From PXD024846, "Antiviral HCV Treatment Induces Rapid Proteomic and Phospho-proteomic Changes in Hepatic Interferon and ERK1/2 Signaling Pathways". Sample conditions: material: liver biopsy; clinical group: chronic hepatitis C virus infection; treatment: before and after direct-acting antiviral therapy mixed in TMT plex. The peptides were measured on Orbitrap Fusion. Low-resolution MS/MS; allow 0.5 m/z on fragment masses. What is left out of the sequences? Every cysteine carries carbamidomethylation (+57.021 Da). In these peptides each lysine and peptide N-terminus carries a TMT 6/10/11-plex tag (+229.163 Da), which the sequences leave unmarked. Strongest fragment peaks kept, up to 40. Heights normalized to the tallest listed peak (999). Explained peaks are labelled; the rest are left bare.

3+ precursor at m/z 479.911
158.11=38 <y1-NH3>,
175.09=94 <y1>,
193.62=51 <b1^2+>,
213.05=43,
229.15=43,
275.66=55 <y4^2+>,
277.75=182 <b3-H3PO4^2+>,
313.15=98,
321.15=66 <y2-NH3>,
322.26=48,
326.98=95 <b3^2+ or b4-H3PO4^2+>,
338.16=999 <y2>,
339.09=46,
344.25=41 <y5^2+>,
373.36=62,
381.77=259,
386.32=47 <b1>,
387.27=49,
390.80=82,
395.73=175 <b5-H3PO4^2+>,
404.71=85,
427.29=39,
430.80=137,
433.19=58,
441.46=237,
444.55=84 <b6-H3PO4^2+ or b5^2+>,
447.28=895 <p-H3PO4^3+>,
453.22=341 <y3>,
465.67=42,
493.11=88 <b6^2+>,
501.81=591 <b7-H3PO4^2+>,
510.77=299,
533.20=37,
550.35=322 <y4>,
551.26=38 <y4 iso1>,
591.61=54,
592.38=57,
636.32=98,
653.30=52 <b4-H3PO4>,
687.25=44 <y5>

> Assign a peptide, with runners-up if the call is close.
1. RVS[+79.9663]VHPDYR - 99%

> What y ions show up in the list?
y1, y2, y3, y4 and y5.

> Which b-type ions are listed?
b1 and b6.

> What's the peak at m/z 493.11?
The ion at m/z 493.11 is b6^2+, corresponding to the first 6 residues (RVSVHP), charge 2+.

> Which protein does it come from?
Complement C1r subcomponent (C1R, P00736), residues 539 to 547.